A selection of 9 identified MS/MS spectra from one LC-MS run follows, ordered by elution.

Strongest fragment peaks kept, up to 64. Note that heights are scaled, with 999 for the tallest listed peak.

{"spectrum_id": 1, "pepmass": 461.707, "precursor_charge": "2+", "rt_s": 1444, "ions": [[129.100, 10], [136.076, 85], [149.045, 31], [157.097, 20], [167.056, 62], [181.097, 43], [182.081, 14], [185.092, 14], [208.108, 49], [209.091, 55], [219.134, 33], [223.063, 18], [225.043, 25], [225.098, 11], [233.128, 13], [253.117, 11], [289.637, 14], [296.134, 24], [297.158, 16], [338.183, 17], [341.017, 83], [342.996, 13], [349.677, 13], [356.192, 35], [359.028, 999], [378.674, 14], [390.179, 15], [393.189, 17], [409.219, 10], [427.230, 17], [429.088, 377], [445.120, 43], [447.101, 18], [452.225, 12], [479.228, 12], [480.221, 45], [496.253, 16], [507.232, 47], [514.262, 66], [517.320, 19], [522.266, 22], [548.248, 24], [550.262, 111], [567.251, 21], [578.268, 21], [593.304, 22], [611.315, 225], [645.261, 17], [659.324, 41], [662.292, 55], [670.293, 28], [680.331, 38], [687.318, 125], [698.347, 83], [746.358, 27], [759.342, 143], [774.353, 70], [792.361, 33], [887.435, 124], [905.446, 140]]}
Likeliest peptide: YPNGTHAY (prob. 90%)
Mods: none | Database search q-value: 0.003 | Source protein: Probable JmjC domain-containing histone demethylation protein 2C (JMJD1C, Q15652)
Identified fragments:
759.342	y7
136.076	immonium Y
662.292	y6
670.293	b6
548.248	y5
645.261	y6-NH3
390.179	y3
182.081	y1
233.128	a2
253.117	y2

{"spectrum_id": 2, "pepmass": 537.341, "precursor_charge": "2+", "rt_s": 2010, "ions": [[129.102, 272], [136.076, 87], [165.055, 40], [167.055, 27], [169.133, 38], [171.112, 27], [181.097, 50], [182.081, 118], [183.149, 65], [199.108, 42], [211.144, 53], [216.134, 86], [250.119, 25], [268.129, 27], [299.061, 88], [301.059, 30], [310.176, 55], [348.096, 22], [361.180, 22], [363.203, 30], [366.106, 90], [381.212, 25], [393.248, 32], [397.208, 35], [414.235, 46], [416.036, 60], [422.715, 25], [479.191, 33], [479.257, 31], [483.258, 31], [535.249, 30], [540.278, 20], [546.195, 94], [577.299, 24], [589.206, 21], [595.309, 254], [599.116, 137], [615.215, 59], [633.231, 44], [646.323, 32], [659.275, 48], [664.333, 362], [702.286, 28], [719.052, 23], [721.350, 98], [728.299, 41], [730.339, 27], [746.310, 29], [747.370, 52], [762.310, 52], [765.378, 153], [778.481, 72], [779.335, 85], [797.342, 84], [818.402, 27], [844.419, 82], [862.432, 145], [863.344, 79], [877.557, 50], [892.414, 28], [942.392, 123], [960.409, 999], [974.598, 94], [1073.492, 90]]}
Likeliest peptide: VPVGYGIKKL (prob. 90%)
Mods: none | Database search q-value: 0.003 | Source protein: Elongation factor 1-beta (EEF1B2, P24534)
Identified fragments:
974.598	y9
136.076	immonium Y
778.481	y7
877.557	y8
169.133	a2

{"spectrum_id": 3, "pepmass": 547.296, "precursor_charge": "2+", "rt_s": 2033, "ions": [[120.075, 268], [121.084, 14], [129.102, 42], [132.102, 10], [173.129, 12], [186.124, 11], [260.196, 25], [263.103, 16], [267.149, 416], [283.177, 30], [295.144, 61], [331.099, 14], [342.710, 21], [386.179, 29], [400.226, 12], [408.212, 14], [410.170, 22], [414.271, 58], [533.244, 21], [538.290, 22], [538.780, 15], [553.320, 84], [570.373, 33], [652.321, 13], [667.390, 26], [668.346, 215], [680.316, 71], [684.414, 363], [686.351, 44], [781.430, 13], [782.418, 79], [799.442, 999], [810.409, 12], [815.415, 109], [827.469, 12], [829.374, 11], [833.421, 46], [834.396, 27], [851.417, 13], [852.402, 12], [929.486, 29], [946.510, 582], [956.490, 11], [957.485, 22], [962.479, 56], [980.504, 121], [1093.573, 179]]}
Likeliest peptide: FFDNRPGKL (prob. 99%)
Mods: none | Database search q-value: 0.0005 | Source protein: 2'-5'-oligoadenylate synthase 2 (OAS2, P29728)
Identified fragments:
799.442	y7
946.510	y8
267.149	a2
684.414	y6
1093.573	precursor
782.418	y7-NH3
680.316	b5
295.144	b2
414.271	y4
962.479	b8
570.373	y5
283.177	int(PGK)
386.179	int(DNR)
929.486	y8-NH3
834.396	b7
667.390	y6-NH3
260.196	y2
538.290	precursor-H2O^2+
410.170	b3
533.244	int(FDNR)
342.710	y6^2+
263.103	int(FD)
538.780	precursor-NH3^2+
652.321	a5
781.430	y7-H2O
400.226	y7^2+
186.124	int(GK)
132.102	y1

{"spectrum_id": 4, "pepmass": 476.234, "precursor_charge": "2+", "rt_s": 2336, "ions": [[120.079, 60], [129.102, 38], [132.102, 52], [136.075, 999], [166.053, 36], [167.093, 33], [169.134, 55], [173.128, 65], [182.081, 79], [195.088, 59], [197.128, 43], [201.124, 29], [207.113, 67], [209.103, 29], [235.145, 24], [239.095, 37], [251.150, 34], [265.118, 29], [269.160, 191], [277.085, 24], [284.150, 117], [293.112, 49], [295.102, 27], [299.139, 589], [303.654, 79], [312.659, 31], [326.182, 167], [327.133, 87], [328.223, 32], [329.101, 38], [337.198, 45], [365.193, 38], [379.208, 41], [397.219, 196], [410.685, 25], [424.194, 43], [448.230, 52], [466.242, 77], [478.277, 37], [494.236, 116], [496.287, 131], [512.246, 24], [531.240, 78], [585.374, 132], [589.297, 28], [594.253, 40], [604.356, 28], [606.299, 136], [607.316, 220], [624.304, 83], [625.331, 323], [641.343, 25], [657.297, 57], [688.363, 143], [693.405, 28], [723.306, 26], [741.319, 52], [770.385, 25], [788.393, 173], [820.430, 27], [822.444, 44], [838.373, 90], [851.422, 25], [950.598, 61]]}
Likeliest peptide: YYEVAGHL (prob. 99%)
Mods: none | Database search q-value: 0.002 | Source protein: Nuclear pore membrane glycoprotein 210 (NUP210, Q8TEM1)
Identified fragments:
136.075	immonium Y
299.139	a2
625.331	y6
607.316	y6-H2O
397.219	y4
269.160	y2
788.393	y7
326.182	y3
496.287	y5
327.133	b2
195.088	int(GH)
132.102	y1
293.112	int(YE)
379.208	y4-H2O
365.193	int(VAGH)
251.150	y2-H2O
167.093	int(GH-CO)
265.118	int(YE-CO)
770.385	y7-H2O
410.685	b7^2+

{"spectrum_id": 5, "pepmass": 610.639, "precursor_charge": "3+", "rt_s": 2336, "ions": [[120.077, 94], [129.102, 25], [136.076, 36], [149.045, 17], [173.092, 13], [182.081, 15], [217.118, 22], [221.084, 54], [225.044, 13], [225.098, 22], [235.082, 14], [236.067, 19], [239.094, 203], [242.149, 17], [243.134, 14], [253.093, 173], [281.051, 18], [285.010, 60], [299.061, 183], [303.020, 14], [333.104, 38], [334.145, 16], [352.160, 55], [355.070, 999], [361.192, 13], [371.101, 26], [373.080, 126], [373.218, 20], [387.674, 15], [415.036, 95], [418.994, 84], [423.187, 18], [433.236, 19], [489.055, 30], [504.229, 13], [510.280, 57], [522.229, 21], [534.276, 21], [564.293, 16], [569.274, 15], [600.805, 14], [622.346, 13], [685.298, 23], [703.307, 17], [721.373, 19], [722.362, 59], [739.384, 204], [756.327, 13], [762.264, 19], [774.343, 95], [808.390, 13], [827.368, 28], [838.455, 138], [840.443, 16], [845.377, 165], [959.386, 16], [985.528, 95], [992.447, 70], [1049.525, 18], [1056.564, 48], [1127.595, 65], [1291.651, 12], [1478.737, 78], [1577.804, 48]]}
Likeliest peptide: DHVSTYAAFVQTHRPT (prob. 99%)
Mods: none | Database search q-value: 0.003 | Source protein: HLA class II histocompatibility antigen, DP alpha 1 chain (HLA-DPA1, P20036)
Identified fragments:
739.384	y6
253.093	b2
845.377	b8
838.455	y7
774.343	b7
985.528	y8
1478.737	y13
992.447	b9
1127.595	y10
722.362	y6-NH3
510.280	y4
352.160	b3
1056.564	y9
1577.804	y14
136.076	immonium Y
827.368	b8-H2O
685.298	b6-H2O
217.118	y2
225.098	a2
522.229	b5-H2O
373.218	y3
721.373	y6-H2O
423.187	b8^2+
703.307	b6
387.674	b7^2+
235.082	b2-H2O
361.192	y6-H2O^2+
756.327	b7-H2O

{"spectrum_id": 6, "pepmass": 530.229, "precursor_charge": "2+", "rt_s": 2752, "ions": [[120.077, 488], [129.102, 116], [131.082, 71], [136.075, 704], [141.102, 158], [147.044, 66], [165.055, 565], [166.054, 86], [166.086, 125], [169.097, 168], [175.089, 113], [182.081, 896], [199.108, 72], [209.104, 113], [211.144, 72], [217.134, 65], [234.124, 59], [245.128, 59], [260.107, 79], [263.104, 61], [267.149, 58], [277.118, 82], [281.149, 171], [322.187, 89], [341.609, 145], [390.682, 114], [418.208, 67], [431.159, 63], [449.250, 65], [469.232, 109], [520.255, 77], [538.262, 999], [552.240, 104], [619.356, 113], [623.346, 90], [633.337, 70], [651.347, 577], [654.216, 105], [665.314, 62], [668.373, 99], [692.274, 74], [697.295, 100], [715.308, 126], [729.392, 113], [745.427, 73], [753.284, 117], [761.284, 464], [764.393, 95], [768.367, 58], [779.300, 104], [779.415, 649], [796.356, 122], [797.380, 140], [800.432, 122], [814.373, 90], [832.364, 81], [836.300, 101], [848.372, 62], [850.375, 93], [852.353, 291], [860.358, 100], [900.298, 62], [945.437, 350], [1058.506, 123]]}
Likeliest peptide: FPEGM(ox)GGSVY (prob. 90%)
Mods: oxidation on M5 | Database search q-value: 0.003 | Source protein: Protein Hikeshi (HIKESHI, Q53FT3)
Identified fragments:
182.081	y1
136.075	immonium Y
281.149	y2
715.308	b8-CH4SO
779.300	b8
860.358	b9-H2O
814.373	b9-CH4SO
692.274	b7
217.134	a2
431.159	int(PEGM(ox))
848.372	y9-CH4SO
245.128	b2

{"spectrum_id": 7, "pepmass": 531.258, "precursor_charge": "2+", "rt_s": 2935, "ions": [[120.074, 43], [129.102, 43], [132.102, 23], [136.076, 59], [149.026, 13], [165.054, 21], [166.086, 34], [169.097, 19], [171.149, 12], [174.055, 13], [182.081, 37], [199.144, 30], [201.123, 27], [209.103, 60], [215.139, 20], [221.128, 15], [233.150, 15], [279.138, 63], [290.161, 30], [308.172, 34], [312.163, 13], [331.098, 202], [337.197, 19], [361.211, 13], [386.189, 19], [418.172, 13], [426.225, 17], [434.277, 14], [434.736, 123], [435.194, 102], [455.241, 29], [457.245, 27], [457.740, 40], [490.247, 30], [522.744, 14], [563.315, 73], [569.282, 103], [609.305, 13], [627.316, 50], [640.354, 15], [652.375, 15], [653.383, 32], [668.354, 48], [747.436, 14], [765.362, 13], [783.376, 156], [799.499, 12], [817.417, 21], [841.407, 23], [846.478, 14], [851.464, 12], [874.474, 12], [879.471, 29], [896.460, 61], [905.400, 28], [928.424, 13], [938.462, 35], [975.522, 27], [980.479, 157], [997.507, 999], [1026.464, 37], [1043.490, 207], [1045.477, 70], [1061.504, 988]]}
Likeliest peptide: HAVFNVDLM(ox) (prob. 90%)
Mods: oxidation on M9 | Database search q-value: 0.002 | Source protein: Leucine--tRNA ligase, cytoplasmic (LARS1, Q9P2J5)
Identified fragments:
1061.504	precursor
783.376	b7
569.282	b5
279.138	y2
896.460	b8
209.103	b2
668.354	b6
308.172	b3
290.161	b3-H2O
455.241	b4
215.139	y2-CH4SO
640.354	a6
522.744	precursor-NH3^2+
765.362	b7-H2O

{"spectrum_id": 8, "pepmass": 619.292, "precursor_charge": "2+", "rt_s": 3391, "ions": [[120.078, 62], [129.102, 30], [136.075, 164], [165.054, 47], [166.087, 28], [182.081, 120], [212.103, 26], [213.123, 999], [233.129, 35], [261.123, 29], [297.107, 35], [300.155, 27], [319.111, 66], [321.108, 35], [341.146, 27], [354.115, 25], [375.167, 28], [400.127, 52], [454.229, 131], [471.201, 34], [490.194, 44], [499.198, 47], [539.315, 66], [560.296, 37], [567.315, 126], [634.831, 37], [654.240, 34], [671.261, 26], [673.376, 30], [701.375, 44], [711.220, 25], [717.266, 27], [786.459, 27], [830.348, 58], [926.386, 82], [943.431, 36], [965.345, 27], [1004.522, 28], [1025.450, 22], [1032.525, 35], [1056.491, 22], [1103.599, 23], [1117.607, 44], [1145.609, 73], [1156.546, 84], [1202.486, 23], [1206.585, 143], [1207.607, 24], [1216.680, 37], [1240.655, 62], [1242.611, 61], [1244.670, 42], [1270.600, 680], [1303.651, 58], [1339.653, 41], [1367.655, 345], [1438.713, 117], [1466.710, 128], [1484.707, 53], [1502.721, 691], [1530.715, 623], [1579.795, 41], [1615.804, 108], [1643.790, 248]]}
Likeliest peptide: IPNELPYNDY (prob. 90%)
Mods: none | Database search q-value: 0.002
Identified fragments:
136.075	immonium Y
454.229	b4
567.315	b5
182.081	y1
539.315	a5
297.107	y2
654.240	y5-NH3
671.261	y5
1056.491	b9

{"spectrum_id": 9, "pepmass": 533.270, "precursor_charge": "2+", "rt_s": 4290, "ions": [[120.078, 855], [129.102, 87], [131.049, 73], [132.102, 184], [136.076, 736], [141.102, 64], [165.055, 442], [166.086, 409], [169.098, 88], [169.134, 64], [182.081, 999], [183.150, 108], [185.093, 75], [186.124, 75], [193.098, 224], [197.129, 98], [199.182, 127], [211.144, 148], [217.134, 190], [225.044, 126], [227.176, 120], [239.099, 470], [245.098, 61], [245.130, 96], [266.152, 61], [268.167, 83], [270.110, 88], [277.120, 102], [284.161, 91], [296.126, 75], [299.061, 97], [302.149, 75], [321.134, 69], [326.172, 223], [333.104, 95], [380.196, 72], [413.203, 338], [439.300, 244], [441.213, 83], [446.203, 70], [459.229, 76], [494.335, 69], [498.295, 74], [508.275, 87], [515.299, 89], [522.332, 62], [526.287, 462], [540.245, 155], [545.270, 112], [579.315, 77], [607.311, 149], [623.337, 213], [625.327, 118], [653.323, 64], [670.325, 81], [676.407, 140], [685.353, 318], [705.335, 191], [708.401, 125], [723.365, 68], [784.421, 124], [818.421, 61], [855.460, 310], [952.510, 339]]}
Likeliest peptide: SPVELPFGGY (prob. 99%)
Mods: none | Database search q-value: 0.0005 | Source protein: 4-trimethylaminobutyraldehyde dehydrogenase (ALDH9A1, P49189)
Identified fragments:
182.081	y1
136.076	immonium Y
239.099	y2
526.287	b5
413.203	b4
326.172	int(PVE)
623.337	b6
540.245	y5
284.161	b3
508.275	b5-H2O
185.093	b2
302.149	int(PFG)
296.126	y3
498.295	a5
653.323	y6
266.152	b3-H2O

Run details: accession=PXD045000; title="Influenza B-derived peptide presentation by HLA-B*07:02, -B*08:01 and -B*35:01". Organism: Homo sapiens. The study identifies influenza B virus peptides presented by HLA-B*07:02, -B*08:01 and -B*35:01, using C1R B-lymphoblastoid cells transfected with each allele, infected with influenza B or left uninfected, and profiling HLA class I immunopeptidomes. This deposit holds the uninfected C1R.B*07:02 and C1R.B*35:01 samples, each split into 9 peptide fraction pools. Conditions of this sample: strain: C1R.B*35:01; material: B-lymphoblastoid cells; genotype: transfected with HLA-B*35:01; treatment: uninfected; extract: HLA class I peptides immunopurified with W6/32 antibody; fraction: pool 7. The peptides under study were measured in the absence of a protease digestion step. Note that the instrument was Q Exactive.